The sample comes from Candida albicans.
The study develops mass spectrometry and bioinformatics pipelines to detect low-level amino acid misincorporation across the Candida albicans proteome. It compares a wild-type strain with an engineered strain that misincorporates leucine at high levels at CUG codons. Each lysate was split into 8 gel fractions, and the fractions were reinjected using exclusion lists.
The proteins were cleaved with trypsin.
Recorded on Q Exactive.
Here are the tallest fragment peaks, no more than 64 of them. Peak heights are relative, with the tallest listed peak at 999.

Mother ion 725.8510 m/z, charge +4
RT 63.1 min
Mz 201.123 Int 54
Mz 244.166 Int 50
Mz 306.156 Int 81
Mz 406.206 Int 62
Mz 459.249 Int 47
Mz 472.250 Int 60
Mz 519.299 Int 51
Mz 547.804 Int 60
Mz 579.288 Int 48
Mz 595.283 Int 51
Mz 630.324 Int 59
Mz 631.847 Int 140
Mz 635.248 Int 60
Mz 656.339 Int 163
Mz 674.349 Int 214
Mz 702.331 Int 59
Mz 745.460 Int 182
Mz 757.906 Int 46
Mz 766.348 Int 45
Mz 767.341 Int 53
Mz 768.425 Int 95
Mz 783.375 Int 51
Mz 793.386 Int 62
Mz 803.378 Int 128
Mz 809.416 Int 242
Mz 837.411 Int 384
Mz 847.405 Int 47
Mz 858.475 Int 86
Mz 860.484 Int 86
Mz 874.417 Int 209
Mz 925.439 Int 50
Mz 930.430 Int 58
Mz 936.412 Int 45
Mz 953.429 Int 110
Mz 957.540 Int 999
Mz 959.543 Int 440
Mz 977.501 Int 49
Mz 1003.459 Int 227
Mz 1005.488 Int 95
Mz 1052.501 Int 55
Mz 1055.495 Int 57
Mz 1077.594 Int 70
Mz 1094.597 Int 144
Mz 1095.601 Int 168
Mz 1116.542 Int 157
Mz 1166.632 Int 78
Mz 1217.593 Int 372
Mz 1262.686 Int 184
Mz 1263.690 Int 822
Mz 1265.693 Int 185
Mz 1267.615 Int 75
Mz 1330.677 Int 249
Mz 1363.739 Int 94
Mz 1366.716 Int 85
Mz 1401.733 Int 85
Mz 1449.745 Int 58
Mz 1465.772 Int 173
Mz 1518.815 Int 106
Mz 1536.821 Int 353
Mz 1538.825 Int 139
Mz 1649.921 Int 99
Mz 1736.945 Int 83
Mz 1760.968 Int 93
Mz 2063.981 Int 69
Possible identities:
#1 VRTDTTYPAGFM(ox)DVITLEATNEHFR - 99%
Theoretical neutral mass: 2899.3811 Da
Mass error: -2.1 ppm
Explained intensity: 31%
Bonds covered: 12 of 24
Neutral mass: 2899.375 Da
Residues whose order the peaks leave open: V1-D4, P8-A9, G10-V14, N21-E22, H23-R25
Peak assignments: y3 459.249 | b4 472.250 | int PAGFM(ox)D 635.248 | b6-H2O 656.339 | b6 674.349 | y5 702.331 | y6 803.378 | a7 809.416 | b7 837.411 | y7 874.417 | a9 977.501 | y8 1003.459 | b9 1005.488 | y9 1116.542 | y10 1217.593 | y11 1330.677 | y18 2063.981